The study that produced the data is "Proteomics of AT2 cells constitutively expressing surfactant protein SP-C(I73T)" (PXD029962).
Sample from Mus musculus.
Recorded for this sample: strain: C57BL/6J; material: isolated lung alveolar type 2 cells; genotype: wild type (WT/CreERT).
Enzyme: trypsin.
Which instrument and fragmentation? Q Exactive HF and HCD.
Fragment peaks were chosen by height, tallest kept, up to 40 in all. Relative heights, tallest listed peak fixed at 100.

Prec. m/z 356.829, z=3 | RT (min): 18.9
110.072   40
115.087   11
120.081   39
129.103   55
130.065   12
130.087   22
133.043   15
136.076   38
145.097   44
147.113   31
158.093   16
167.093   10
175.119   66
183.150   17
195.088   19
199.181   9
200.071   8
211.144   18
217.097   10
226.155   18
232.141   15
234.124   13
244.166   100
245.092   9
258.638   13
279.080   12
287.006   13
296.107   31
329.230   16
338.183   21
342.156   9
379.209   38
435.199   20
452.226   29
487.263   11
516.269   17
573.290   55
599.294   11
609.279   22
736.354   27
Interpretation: TAC(+57.02)YGHFGR
Probability correct: 99%
Calculated monoisotopic mass: 1067.4607 Da; Intensity explained: 47%; Cleavages seen: 6 of 8; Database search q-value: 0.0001; Protein: S-adenosylmethionine synthase isoform type-1 (Mat1a, Q91X83); Taxon: Mus musculus; Stretches of unproven order: T1-C3
Identified fragments: 175.119 = y(1); 573.290 = y(5); 145.097 = a(2); 110.072 = H immonium; 120.081 = F immonium; 136.076 = Y immonium; 379.209 = y(3); 736.354 = y(6); 195.088 = int. GH; 516.269 = y(4); 158.093 = y(1)-NH3; 232.141 = y(2); 133.043 = C(cam) immonium; 258.638 = y(4)^2+; 167.093 = int. GH-CO; 342.156 = int. GHF